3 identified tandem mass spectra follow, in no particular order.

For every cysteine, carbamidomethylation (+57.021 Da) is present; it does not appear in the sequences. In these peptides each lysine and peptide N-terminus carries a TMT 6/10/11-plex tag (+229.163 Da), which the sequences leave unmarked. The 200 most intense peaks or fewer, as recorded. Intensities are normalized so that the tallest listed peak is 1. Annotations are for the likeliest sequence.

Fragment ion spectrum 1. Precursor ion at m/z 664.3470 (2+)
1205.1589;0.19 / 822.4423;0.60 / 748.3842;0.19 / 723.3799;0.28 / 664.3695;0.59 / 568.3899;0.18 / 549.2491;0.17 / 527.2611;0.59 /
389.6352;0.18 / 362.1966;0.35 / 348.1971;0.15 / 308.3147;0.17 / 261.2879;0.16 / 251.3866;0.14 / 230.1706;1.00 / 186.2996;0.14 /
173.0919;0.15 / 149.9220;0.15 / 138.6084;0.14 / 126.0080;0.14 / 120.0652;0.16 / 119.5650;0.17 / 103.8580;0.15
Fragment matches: y1 = 120.0652; b2 = 527.2611; b4 = 723.3799; b5 = 822.4423; y2-H2O = 173.0919; whole tag = 230.1706
Candidates, best first:
#1 HCPVVVSEAT	85%

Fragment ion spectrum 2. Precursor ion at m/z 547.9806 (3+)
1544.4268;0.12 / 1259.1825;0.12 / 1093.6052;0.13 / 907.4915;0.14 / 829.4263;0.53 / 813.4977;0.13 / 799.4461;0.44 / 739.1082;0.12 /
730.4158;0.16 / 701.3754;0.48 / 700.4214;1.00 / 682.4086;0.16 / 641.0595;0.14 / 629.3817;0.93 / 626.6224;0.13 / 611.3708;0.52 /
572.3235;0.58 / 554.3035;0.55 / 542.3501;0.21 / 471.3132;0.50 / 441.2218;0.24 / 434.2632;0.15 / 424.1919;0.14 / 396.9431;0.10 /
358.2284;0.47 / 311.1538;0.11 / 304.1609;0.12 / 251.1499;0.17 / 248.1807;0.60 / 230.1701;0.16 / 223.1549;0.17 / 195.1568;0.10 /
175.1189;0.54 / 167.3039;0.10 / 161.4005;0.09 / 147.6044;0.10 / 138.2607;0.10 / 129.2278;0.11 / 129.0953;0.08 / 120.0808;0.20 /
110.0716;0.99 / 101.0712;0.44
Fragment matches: y1 = 175.1189; y2 = 304.1609; y3 = 441.2218; y4 = 554.3035; y5 = 701.3754; y6 = 829.4263; b1 = 358.2284; b2 = 471.3132; b3 = 542.3501; b4 = 629.3817; b5 = 700.4214; b6 = 813.4977; y3-NH3 = 424.1919; b4-H2O = 611.3708; b5-H2O = 682.4086; internal LH-CO = 223.1549; internal LH = 251.1499; imm(Q) = 101.0712; imm(H) = 110.0716; imm(F) = 120.0808; whole tag = 230.1701
Candidates, best first:
#1 QLASALQFLHER	99%

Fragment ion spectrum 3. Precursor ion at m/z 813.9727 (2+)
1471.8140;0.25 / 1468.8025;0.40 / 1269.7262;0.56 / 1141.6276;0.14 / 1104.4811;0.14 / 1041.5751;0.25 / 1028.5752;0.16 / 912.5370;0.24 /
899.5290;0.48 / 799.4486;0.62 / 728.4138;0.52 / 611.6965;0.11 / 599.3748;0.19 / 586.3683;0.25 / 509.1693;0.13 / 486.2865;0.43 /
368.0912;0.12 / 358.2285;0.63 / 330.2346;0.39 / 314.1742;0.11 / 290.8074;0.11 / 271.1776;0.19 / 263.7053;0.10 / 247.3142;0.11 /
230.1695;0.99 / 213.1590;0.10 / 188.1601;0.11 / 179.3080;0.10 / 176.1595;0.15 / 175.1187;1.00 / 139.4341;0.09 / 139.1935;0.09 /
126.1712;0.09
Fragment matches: y1 = 175.1187; y5 = 586.3683; y8 = 899.5290; y9 = 1028.5752; y11 = 1269.7262; b1 = 358.2285; b2 = 486.2865; b3 = 599.3748; b4 = 728.4138; b5 = 799.4486; b6 = 912.5370; b7 = 1041.5751; y2-NH3 = 271.1776; a1 = 330.2346; internal VL = 213.1590; whole tag = 230.1695
Candidates, best first:
#1 QQLEALEAQVLR	99%

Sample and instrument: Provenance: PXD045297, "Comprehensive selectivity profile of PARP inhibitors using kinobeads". The sample is from Homo sapiens. Lysate mix (HEK293, K-562, placenta, HepG2) incubated with kinobeads and inhibitor dose series (30 uM start, 5-fold dilution); TMT labelled, no offline fractionation, Orbitrap LC-MS/MS. Recorded for this sample: material: lysate mix of HEK293, K-562, HepG2 cells and placenta; method: kinobeads pull-down, TMT labelled. Peptides were produced with trypsin as the protease.